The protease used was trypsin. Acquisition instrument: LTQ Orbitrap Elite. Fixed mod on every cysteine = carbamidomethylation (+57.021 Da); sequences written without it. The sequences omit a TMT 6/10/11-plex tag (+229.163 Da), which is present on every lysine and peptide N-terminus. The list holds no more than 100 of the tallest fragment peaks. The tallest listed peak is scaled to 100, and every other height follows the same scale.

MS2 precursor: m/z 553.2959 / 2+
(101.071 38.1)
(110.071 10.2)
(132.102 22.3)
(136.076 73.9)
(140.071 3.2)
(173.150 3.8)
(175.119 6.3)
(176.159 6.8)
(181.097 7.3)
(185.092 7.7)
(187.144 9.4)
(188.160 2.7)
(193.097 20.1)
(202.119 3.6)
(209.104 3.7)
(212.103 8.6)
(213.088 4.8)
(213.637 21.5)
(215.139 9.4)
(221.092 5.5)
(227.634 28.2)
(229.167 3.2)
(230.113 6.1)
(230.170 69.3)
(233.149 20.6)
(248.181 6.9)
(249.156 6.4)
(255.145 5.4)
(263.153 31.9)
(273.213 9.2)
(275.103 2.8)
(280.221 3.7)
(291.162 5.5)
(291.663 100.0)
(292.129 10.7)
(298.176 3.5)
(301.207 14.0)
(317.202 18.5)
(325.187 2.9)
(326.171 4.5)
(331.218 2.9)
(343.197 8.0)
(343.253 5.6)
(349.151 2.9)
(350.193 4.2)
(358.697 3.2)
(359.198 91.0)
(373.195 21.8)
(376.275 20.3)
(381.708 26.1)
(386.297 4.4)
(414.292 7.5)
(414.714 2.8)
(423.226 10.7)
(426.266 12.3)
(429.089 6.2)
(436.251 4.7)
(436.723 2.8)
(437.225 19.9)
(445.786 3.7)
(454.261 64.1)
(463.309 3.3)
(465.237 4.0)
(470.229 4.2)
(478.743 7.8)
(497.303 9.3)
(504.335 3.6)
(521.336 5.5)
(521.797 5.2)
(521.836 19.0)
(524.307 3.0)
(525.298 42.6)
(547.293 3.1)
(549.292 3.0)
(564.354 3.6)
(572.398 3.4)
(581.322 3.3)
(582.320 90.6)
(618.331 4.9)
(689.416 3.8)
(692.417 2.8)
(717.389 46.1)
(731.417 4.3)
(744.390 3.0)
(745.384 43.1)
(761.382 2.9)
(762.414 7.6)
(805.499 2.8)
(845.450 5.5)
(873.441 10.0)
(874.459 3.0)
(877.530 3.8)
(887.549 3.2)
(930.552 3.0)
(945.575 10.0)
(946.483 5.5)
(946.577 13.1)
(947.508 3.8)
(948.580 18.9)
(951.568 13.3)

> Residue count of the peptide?
Length: 8 residues.

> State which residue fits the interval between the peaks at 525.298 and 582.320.
Measured gap 57.022 versus residue mass 57.021: a match to glycine (G).

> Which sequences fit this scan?
SHAGYQTI
Match probability: 0.99

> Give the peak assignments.
291.663 → b4++
582.320 → b4+
136.076 → Imm-Y
230.170 → cleaved tag
454.261 → b2+
717.389 → a5+
745.384 → b5+
525.298 → b3+
101.071 → Imm-Q
132.102 → y1+
373.195 → b5++
233.149 → y2+
193.097 → int. GY-CO
437.225 → b6++
317.202 → b1+
426.266 → a2+
292.129 → int. YQ
110.071 → Imm-H
873.441 → b6+
215.139 → y2-H2O+
497.303 → a3+
212.103 → int. QT-H2O
343.197 → y3-H2O+
478.743 → b7-H2O++
230.113 → int. QT
845.450 → a6+
221.092 → int. GY
436.251 → b2-H2O+
209.104 → int. HA
202.119 → int. QT-CO
349.151 → int. GYQ

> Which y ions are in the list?
y1 and y2.

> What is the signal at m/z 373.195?
m/z 373.195, ion b5++, the first 5 residues (SHAGY), charge 2+.

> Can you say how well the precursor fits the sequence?
Expected m/z 553.2956; deviation +0.5 ppm.